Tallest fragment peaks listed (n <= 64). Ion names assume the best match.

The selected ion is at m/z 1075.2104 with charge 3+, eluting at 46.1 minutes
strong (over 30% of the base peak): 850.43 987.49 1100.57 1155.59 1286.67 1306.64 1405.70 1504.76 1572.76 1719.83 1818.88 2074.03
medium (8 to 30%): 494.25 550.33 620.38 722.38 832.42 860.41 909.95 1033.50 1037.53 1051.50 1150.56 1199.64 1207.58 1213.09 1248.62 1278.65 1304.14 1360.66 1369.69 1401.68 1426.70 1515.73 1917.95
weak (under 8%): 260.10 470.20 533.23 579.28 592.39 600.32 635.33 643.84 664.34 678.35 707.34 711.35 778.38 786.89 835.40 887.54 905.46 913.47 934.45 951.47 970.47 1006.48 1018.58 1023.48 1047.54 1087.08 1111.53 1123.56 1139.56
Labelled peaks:
| m/z | ion |
|---|---|
| 260.10 | b3 |
| 470.20 | b5-NH3 |
| 494.25 | y8++ |
| 550.33 | y4 |
| 600.32 | b6 |
| 635.33 | y11-NH3++ |
| 643.84 | y11++ |
| 711.35 | b7-NH3 |
| 722.38 | y6 |
| 778.38 | y14-NH3++ |
| 786.89 | y14++ |
| 832.42 | y7-H2O |
| 850.43 | y7 |
| 860.41 | y15++ |
| 909.95 | y16++ |
| 970.47 | y8-NH3 |
| 987.49 | y8 |
| 1037.53 | y19++ |
| 1051.50 | b10 |
| 1087.08 | y20++ |
| 1100.57 | y9 |
| 1150.56 | b11 |
| 1155.59 | y21++ |
| 1199.64 | y10 |
| 1207.58 | b12 |
| 1213.09 | y22++ |
| 1248.62 | y23++ |
| 1278.65 | a13 |
| 1286.67 | y11 |
| 1304.14 | y24-NH3++ |
| 1306.64 | b13 |
| 1360.66 | y25-NH3++ |
| 1401.68 | y12 |
| 1405.70 | b14 |
| 1504.76 | b15 |
| 1515.73 | y13 |
| 1572.76 | y14 |
| 1719.83 | y15 |
| 1818.88 | y16 |
| 1917.95 | y17 |
| 2074.03 | y19 |
Candidate: GMALNLQADHVGVVVFGNDSVIHQGDLVYR
Probability correct: 99%
PTMs: none; Formula: C142H223N41O43S; Matched intensity: 89%; Neutral mass: 3222.609 Da; Stretches of unproven order: G1-A3, L4-L6, G25-D26, L27-R30

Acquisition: Organism of origin: Polytomella sp. SAG 198.80. Sample conditions: strain: SAG 198.80; material: cells; medium: HAP medium with acetate (1 gC/L); time: exponential growth phase. Digestion of the proteins employed trypsin. Measured on Q Exactive HF.